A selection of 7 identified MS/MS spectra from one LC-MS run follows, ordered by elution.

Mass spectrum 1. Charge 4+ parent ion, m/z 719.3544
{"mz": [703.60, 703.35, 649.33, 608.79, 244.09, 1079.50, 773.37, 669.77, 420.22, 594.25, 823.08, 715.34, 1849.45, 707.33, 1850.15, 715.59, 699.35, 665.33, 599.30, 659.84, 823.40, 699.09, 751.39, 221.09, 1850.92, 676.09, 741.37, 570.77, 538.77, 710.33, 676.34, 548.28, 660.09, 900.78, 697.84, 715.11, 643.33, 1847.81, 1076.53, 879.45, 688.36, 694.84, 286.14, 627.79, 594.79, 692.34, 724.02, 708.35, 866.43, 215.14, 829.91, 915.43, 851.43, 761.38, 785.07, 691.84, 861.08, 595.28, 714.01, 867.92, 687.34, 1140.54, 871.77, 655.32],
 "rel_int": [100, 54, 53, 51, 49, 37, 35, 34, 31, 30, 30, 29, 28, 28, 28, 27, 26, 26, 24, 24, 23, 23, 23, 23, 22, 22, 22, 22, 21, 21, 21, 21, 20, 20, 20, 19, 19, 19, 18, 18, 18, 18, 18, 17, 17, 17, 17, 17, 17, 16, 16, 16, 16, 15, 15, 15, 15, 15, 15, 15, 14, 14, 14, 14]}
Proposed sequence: SSSFNTGRIEHLYKNPQAHIEGNM(+15.99)K (confidence 99%)
Mass error: +0.2 ppm
Explained intensity: 46%
Residues whose order the peaks leave open: F4-E10, P16-Q17, A18-H19, E21-G22, M24-K25
Annotation: 244.09: b3-H2O, 570.77: y10²⁺, 594.25: y5, 599.30: y15³⁺, 608.79: b11²⁺, 627.79: y11²⁺, 643.33: y6-CH4SO, 665.33: b12²⁺, 676.34: PQAHIE internal, 691.84: y12²⁺, 703.35: prec-CH4SO⁴⁺, 703.60: prec-CH4SO⁴⁺+i, 707.33: y6, 741.37: y13-CH4SO²⁺, 773.37: y13²⁺, 823.08: b22³⁺, 829.91: y14²⁺, 851.43: y8-CH4SO, 861.08: b23³⁺, 867.92: b15²⁺, 871.77: y22³⁺, 900.78: y23³⁺, 915.43: y8, 1079.50: b10, 1140.54: y10

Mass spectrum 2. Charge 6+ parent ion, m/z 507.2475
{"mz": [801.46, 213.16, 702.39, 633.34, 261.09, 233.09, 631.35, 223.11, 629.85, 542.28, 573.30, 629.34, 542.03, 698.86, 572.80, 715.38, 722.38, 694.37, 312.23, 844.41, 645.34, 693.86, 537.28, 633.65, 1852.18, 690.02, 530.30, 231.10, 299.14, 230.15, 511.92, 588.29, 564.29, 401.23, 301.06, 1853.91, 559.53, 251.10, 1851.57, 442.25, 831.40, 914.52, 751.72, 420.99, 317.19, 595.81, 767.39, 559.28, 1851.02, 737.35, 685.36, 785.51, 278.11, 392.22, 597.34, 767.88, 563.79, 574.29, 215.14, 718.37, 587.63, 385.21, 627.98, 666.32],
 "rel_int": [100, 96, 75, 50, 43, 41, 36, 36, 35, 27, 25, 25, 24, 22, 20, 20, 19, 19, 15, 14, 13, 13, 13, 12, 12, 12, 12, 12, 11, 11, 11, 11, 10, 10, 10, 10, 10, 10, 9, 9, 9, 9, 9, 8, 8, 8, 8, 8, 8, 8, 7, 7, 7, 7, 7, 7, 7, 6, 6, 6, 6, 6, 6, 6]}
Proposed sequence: AGMSYYNSPGLHVQHMGTSHGITRPSPR (confidence 90%)
Mass error: +0.5 ppm
Explained intensity: 13%
Residues whose order the peaks leave open: A1-S8, G10-H12, G17-H20, G21-R28
Annotation: 442.25: y8²⁺, 511.92: y14³⁺, 587.63: y16³⁺, 633.34: y12²⁺, 690.02: y19³⁺, 698.86: y13²⁺, 722.38: y20³⁺, 767.39: y14²⁺, 831.40: y15²⁺
Likely also present: VLVATNVAAR (2+), giving 213.16: b2, 312.23: b3, 317.19: y3, 530.30: y5, 631.35: y6, 702.39: y7, 801.46: y8

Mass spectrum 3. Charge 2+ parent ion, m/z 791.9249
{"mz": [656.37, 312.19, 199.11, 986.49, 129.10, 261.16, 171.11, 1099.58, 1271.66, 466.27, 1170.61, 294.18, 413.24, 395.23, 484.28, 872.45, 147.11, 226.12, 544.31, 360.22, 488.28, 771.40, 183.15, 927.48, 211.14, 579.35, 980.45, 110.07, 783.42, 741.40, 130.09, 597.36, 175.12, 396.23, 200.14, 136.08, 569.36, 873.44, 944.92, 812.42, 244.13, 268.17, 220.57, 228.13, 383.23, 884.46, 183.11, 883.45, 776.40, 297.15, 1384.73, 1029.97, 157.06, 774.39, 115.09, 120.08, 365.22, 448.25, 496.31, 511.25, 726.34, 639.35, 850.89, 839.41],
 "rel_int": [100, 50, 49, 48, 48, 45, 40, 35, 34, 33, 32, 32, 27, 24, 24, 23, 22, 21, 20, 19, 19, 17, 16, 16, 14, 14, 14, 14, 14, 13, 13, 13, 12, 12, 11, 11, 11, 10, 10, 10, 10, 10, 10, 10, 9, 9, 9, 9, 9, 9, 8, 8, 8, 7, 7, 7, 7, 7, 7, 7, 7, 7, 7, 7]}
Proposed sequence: TPLTALNTDPAGAVNK (confidence 99%)
Mass error: -0.6 ppm
Explained intensity: 80%
Residues whose order the peaks leave open: P10-A11, G12-A13
Annotation: 129.10: y1-H2O, 130.09: y1-NH3, 147.11: y1, 171.11: a2, 183.15: PL-CO internal, 199.11: b2, 200.14: LN-CO internal, 211.14: PL internal, 226.12: PAG internal, 228.13: LN internal, 244.13: y2-NH3, 261.16: y2, 294.18: b3-H2O, 297.15: PAGA internal, 312.19: b3, 360.22: y3, 383.23: PLTA internal, 395.23: b4-H2O, 396.23: PAGAV internal, 413.24: b4, 466.27: b5-H2O, 484.28: b5, 488.28: y5, 496.31: PLTAL internal, 569.36: a6, 579.35: b6-H2O, 597.36: b6, 639.35: y7-NH3, 656.37: y7, 741.40: y15²⁺, 771.40: y8, 783.42: prec-NH3²⁺, 872.45: y9, 927.48: b9, 986.49: y10, 1099.58: y11, 1170.61: y12, 1271.66: y13

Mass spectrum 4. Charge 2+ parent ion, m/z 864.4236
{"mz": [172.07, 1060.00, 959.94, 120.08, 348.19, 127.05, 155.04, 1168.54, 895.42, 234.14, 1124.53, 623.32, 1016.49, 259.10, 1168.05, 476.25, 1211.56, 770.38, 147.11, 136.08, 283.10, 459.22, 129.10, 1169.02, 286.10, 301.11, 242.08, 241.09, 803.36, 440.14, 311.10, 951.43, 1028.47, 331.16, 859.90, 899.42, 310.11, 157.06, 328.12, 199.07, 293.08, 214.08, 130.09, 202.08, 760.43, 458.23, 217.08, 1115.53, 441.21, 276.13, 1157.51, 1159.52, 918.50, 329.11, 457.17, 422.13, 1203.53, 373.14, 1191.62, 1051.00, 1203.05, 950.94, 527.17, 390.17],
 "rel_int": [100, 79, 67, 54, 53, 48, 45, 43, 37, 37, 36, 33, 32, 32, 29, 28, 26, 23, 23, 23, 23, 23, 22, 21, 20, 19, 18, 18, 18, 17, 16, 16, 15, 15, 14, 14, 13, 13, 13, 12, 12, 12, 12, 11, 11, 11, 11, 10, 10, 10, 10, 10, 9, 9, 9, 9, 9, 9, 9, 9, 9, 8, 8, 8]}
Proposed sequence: FPYESWGTPFQQLK (confidence 90%)
Mass error: -1.7 ppm
Explained intensity: 11%
Residues whose order the peaks leave open: F1-E4, S5-W6, G7-T8, P9-L13
Annotation: 120.08: Imm-F, 129.10: y1-H2O, 130.09: y1-NH3, 136.08: Imm-Y, 147.11: y1, 760.43: y6, 918.50: y8, 1191.62: y10
Likely also present: GNSSESIEAIREYEEEFFQNSK (3+), giving 172.07: b2, 234.14: y2, 259.10: b3, 348.19: y3, 476.25: y4, 623.32: y5, 770.38: y6, 899.42: y7, 1028.47: y8, 1157.51: y9

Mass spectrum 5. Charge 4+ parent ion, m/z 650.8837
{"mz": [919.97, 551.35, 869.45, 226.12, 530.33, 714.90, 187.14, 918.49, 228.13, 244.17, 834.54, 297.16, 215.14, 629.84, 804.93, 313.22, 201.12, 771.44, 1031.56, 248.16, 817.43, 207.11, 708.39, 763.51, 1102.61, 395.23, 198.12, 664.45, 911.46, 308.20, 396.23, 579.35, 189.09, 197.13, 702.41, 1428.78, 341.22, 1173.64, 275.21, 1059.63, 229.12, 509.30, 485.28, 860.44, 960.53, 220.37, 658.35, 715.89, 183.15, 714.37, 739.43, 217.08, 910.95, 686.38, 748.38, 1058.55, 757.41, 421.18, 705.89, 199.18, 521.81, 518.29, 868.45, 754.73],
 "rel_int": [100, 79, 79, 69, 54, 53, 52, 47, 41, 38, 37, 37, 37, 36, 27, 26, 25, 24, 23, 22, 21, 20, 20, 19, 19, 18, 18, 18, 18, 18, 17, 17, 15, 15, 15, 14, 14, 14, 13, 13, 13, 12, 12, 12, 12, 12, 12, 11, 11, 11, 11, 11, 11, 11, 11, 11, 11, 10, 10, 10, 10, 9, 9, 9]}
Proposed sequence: SLKRPLEATFDLGIPQAVLPPLPK (confidence 90%)
Mass error: -1.7 ppm
Explained intensity: 31%
Residues whose order the peaks leave open: S1-L2, K3-D11, L12-G13, P15-Q16, V18-L19, P20-L22, P23-K24
Annotation: 201.12: b2, 244.17: y2, 297.16: PQA internal, 308.20: LPP internal, 509.30: PQAVL internal, 530.33: y10²⁺, 551.35: y5, 629.84: b11²⁺, 705.89: b13-H2O²⁺, 714.90: b13²⁺, 763.51: y7, 771.44: b14²⁺, 834.54: y8, 960.53: b18-NH3²⁺, 1428.78: b13

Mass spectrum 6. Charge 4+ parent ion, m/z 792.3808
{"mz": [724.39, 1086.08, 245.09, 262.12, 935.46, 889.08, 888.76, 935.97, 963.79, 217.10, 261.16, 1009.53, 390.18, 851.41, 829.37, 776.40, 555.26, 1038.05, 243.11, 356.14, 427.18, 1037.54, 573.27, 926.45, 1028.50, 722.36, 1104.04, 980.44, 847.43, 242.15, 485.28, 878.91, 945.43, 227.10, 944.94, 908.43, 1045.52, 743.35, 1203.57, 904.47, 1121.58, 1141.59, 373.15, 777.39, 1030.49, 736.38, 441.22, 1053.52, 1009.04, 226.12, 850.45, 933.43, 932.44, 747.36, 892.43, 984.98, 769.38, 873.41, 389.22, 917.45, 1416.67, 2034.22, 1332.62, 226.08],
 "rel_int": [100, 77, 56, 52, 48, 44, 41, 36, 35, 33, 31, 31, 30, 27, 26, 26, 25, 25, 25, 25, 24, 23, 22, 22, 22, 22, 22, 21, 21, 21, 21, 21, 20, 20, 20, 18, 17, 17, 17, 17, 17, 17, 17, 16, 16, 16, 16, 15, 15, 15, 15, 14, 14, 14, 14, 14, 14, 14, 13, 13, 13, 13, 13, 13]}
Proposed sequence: FNQLNEDVTHVIVGDYDDELKQFWNK (confidence 99%)
Mass error: -3.2 ppm
Explained intensity: 33%
Residues whose order the peaks leave open: F1-N2, N5-D7, G14-D15, Y16-D17, D18-L20, Q22-W24, N25-K26
Annotation: 245.09: b2-NH3, 261.16: y2, 262.12: b2, 373.15: b3-NH3, 390.18: b3, 722.36: y5, 736.38: y18³⁺, 743.35: y11²⁺, 769.38: y19³⁺, 829.37: y13²⁺, 850.45: y6, 878.91: y14²⁺, 888.76: y22³⁺, 926.45: y23³⁺, 935.46: y15²⁺, 980.44: b17²⁺, 984.98: y16²⁺, 1053.52: y17²⁺, 1104.04: y18²⁺, 1332.62: y22²⁺

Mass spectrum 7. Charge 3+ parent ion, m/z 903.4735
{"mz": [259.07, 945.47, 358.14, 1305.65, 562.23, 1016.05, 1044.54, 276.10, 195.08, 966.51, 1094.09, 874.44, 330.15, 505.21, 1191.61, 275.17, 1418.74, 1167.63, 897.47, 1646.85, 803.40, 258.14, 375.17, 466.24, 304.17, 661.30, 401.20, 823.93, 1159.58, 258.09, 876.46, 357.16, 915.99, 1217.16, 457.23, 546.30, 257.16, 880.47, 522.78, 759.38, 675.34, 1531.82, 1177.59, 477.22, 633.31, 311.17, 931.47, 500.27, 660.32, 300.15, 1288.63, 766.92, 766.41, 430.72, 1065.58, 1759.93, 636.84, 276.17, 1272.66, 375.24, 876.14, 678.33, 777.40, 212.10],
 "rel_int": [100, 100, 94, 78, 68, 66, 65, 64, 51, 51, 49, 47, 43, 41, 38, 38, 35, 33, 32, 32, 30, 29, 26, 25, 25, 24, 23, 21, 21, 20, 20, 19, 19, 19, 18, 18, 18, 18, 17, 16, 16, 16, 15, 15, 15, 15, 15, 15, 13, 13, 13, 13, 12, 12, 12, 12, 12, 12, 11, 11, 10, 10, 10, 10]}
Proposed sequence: QM(+15.99)VFGVVTAIDLLNFVAAQERDQK (confidence 99%)
Mass error: -0.6 ppm
Explained intensity: 86%
Residues whose order the peaks leave open: Q1-M2, R21-D22, Q23-K24
Annotation: 212.10: b2-CH4SO, 257.16: y2-H2O, 258.09: b2-H2O, 258.14: y2-NH3, 259.07: b2-NH3, 275.17: y2, 276.10: b2, 300.15: AID internal, 304.17: VFG internal, 311.17: b3-CH4SO, 357.16: b3-H2O, 358.14: b3-NH3, 375.17: b3, 401.20: TAID internal, 505.21: b4-NH3, 522.78: y9²⁺, 546.30: y4, 562.23: b5-NH3, 660.32: b6-H2O, 661.30: b6-NH3, 675.34: y5, 678.33: b6, 759.38: b7-H2O, 766.41: y13²⁺, 766.92: y13²⁺+i, 777.40: b7, 803.40: y6, 823.93: y14²⁺, 874.44: y7, 880.47: y15²⁺, 897.47: prec-H2O³⁺, 915.99: y16²⁺, 931.47: b9-H2O, 945.47: y8, 966.51: y17²⁺, 1016.05: y18²⁺, 1044.54: y9, 1065.58: y19²⁺, 1094.09: y20²⁺, 1159.58: b11-H2O, 1167.63: y21²⁺, 1177.59: b11, 1191.61: y10, 1217.16: y22²⁺, 1272.66: b12-H2O, 1288.63: y11-NH3, 1305.65: y11, 1418.74: y12, 1531.82: y13, 1646.85: y14, 1759.93: y15

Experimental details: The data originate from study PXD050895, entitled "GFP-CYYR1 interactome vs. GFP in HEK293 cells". Origin (species): Homo sapiens. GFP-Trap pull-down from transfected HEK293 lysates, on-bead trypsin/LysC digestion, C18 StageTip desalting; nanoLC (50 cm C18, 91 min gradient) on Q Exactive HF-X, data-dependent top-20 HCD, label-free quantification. Recorded for this sample: strain: HEK293; material: cell lysate; extract: GFP-Trap affinity pull-down. The peptides come from proteins digested with trypsin. Setup: Q Exactive HF-X, HCD.